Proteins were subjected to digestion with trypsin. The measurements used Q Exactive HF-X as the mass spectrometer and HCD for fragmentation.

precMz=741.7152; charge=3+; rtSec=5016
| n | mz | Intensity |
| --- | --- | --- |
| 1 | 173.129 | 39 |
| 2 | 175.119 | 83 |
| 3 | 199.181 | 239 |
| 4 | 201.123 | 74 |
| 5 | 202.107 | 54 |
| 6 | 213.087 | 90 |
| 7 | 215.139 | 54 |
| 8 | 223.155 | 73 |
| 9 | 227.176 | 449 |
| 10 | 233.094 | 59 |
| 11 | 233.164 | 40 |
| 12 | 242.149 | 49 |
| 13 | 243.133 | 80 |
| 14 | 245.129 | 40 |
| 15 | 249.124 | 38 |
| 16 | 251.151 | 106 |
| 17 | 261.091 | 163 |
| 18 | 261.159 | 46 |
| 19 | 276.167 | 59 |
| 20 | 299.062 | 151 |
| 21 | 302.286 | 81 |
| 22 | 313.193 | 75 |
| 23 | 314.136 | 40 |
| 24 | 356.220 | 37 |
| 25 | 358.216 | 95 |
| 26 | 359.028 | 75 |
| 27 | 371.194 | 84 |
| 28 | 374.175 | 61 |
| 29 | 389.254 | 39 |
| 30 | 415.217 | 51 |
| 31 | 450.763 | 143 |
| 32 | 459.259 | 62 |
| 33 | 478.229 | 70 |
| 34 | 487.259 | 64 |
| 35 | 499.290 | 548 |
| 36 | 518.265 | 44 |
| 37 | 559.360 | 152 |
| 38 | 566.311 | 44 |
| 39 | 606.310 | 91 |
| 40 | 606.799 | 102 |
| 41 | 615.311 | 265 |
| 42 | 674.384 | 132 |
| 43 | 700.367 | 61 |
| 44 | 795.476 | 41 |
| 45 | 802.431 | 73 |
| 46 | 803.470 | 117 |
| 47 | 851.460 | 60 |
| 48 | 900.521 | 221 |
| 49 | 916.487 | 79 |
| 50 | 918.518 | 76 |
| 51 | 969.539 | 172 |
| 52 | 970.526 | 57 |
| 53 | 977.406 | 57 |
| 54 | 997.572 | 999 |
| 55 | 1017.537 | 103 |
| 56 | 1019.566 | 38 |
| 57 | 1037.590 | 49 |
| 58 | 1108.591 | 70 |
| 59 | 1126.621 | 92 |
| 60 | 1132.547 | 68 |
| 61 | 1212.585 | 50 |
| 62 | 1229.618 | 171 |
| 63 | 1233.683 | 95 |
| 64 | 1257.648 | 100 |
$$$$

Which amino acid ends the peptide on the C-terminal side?
Arginine, written R.

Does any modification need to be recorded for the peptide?
The answer is no.

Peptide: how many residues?
19 residues.

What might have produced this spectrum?
LEQFLYSLPDTNQDGLITR (prob. 0.99)

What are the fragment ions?
175.119 y1 | 215.139 a2 | 243.133 b2 | 276.167 y2 | 314.136 internal PDT | 371.194 b3 | 389.254 y3 | 518.265 b4 | 559.360 y5 | 606.310 y11-18(2+) | 606.799 y11-17(2+) | 615.311 y11(2+) | 674.384 y6 | 916.487 y8 | 1017.537 y9 | 1132.547 y10 | 1212.585 y11-17 | 1229.618 y11

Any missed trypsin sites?
No.

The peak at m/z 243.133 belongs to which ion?
Ion: b2. m/z: 243.133. Corresponds to the first 2 residues (LE), charge 1+.

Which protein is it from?
EF-hand domain-containing protein (Esi_0060_0090, D8LQT7), residues 160 to 178.

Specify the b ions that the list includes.
b2, b3 and b4.